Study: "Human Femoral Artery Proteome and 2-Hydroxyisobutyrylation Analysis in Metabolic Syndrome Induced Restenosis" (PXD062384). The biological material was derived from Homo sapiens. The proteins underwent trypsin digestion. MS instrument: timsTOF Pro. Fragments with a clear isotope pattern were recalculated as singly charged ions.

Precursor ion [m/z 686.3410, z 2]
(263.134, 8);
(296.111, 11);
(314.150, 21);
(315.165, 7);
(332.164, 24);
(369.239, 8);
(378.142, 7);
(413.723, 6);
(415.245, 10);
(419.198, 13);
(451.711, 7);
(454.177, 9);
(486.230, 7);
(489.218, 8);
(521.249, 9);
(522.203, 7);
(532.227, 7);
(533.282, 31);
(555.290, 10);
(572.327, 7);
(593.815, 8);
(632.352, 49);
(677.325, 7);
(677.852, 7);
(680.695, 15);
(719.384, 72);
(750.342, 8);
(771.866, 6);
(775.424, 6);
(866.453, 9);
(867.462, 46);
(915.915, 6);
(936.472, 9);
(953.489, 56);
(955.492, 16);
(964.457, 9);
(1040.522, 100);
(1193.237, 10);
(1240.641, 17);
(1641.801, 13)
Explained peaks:
- 866.45: y8
- 953.49: y9
- 1040.52: y10
- 1240.64: y12
- 332.16: b3
- 419.20: b4
- 936.47: y9-NH3
- 314.15: b3-H2O
Peptide: MSLSSALFSVSDK [low]; else MSSLSALFSVSDK [very low]
These differ by one swap of neighbours.
Precursor neutral mass: 1370.667 Da